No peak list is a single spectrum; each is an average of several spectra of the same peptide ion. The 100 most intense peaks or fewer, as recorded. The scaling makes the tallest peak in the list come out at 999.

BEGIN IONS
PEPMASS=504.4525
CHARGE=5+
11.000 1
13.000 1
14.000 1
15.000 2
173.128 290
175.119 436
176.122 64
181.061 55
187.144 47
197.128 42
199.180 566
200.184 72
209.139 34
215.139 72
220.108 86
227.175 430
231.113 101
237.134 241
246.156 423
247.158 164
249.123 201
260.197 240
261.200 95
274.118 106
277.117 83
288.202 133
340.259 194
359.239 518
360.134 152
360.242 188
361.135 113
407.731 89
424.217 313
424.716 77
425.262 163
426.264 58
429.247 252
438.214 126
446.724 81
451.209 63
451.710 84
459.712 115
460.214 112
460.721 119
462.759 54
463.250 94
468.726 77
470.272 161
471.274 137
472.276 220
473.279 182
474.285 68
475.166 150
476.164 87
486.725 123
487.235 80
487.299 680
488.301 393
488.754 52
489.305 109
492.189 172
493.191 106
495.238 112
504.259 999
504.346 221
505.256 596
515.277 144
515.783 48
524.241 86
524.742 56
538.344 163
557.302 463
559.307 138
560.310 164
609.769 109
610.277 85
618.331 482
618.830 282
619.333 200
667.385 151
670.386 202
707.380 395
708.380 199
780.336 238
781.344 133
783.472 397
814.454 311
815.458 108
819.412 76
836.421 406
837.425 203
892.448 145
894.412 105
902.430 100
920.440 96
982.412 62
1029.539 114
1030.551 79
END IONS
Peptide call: VHNSGHWTQNGASISQFELHLR (prob. 0.99)
Modifications: none; Formula: C110H164N36O33; Monoisotopic mass: 2517.2262 Da; Explained intensity: 17%; Backbone bonds with an ion: 11 of 21; From protein: N5-carboxyaminoimidazole ribonucleotide synthase (purK, P09029); Location: 243-264; Stretches of unproven order: V1-H2, N3-S4, G5-Q9, N10-G11, A12-I14, S15-Q16
Peak labels: 175.119 y1 | 176.122 y1 iso1 | 209.139 a2 | 237.134 b2 | 288.202 y2 | 407.731 y6++ | 425.262 y3 | 426.264 y3 iso1 | 438.214 b4 | 451.209 b8-H2O++ | 462.759 y7-H2O++ | 463.250 y7-NH3++ | 515.277 y8++ | 515.783 y8++ iso1 | 524.241 b9++ | 524.742 b9++ iso1 | 538.344 y4 | 609.769 b11++ | 610.277 b11++ iso1 | 667.385 y5 | 814.454 y6 | 815.458 y6 iso1 | 1029.539 y8 | 1030.551 y8 iso1

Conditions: Species: Escherichia coli. Precursors were fragmented using HCD.